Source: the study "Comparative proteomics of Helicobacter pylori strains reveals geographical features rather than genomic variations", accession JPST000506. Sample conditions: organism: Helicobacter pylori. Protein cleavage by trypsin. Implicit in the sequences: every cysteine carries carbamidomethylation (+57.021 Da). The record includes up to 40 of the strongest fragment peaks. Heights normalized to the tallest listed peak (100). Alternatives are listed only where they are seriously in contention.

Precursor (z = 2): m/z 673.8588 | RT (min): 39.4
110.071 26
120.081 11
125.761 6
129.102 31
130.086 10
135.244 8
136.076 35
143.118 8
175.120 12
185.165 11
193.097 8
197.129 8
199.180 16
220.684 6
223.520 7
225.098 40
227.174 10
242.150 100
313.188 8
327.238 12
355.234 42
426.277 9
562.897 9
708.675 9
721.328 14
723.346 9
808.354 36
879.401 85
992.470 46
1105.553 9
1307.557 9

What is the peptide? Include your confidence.
GAILIASGCLSER
Match probability: 99%

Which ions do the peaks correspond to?
  175.120 y1
  199.180 int. IL-CO
  227.174 int. IL
  242.150 b3
  327.238 a4
  355.234 b4
  721.328 y6
  808.354 y7
  879.401 y8
  992.470 y9
  1105.553 y10

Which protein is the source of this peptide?
Ribosomal protein uS12 methylthiotransferase RimO (rimO, O25434, Helicobacter pylori), residues 74 to 86.